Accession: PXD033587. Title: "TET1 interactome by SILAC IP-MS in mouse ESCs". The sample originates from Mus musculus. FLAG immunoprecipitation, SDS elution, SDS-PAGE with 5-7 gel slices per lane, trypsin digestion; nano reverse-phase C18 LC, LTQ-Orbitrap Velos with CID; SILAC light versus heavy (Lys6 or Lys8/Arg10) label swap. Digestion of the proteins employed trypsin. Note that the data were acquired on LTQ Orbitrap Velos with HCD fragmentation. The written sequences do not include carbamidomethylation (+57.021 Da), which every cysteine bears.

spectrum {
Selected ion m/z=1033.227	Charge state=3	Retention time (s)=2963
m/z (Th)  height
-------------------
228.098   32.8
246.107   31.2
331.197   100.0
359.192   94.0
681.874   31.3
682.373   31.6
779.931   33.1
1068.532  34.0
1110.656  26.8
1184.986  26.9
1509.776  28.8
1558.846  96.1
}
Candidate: STGLILDSGATHTTAIPVHDGYVLQQGIVK[Label:13C(6)] [60%] or other [40%]
Peak identities:
- 1110.656: y10
- 681.874: y12^2
- 1558.846: y14
- 779.931: y14^2
- 246.107: b3
- 359.192: b4
- 331.197: y6-17^2
- 228.098: b3-18
- 682.373: b7-18